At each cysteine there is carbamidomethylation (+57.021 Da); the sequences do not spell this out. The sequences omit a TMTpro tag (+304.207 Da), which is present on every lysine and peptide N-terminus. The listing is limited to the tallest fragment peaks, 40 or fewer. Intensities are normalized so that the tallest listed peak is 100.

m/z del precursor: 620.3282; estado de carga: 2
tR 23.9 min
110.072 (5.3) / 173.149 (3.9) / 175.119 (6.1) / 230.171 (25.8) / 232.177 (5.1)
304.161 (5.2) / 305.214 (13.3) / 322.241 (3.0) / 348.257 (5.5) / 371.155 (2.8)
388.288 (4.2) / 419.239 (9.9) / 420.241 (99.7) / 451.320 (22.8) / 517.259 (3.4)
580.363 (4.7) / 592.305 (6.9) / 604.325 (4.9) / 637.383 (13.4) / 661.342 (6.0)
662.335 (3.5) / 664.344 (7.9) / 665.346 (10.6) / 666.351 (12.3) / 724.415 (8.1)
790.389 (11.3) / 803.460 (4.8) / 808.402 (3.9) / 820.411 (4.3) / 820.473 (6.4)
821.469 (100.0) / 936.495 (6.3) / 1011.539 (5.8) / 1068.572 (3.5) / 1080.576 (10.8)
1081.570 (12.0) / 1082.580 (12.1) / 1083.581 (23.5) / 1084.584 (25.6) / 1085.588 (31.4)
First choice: DTSGETLGR
Probability correct: 0.90
Bonds covered: 3 of 8; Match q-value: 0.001; Neutral mass: 1238.642 Da; Stretches of unproven order: T2-G4, E5-G8
Explained peaks: 420.241: b1; 305.214: cleaved tag; 665.346: b4; 175.119: y1; 820.411: y8

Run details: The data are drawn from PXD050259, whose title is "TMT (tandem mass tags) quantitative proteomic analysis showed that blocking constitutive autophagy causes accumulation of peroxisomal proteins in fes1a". The sample is from Arabidopsis thaliana. Sample conditions: material: seedlings; medium: MS solid medium. Proteolysis: trypsin. Tandem mass spectra were obtained on Q Exactive HF by means of HCD fragmentation.